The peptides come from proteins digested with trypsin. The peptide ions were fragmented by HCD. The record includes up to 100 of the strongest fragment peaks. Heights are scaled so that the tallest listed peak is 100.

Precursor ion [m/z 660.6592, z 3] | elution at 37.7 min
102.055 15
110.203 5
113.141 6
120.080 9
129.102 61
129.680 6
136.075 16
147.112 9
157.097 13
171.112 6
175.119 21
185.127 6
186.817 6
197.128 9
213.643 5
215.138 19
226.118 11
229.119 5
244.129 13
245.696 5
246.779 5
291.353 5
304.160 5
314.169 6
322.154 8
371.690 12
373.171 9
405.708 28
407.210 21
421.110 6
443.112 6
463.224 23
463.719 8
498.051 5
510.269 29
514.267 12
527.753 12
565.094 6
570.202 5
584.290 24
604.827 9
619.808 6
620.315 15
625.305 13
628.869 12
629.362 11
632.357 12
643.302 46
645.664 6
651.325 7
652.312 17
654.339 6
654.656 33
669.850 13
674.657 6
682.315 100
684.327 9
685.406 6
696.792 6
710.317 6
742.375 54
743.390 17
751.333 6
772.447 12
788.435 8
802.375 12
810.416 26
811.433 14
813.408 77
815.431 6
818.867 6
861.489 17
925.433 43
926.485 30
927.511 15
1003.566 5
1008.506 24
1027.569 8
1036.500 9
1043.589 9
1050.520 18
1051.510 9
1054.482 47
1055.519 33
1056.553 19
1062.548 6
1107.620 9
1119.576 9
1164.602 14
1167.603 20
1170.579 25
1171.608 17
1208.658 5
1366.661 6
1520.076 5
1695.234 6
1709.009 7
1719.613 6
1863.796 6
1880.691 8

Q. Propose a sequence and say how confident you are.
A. [Acetyl]-RDTVEVALEDKGDSTFR
Confidence: almost certain

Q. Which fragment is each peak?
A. 102.055 [immonium E]; 120.080 [immonium F]; 171.112 [internal VA]; 175.119 [y1]; 185.127 [internal AL]; 229.119 [internal VE]; 244.129 [internal DK]; 314.169 [internal ALE]; 322.154 [b5++]; 371.690 [b6++]; 373.171 [internal EDK]; 405.708 [y7++]; 407.210 [b7++]; 463.224 [y8++]; 510.269 [y4]; 514.267 [b4]; 527.753 [y9++]; 584.290 [y10++]; 619.808 [y11++]; 625.305 [y5]; 643.302 [b5]; 654.656 [p-H2O+++]; 682.315 [y6]; 742.375 [b6]; 810.416 [y7]; 813.408 [b7]; 925.433 [y8]; 926.485 [b8]; 1054.482 [y9]; 1055.519 [b9]; 1170.579 [b10]

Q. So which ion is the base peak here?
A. m/z 682.315 is labelled y6, which refers to the last 6 residues (GDSTFR), charge 1+.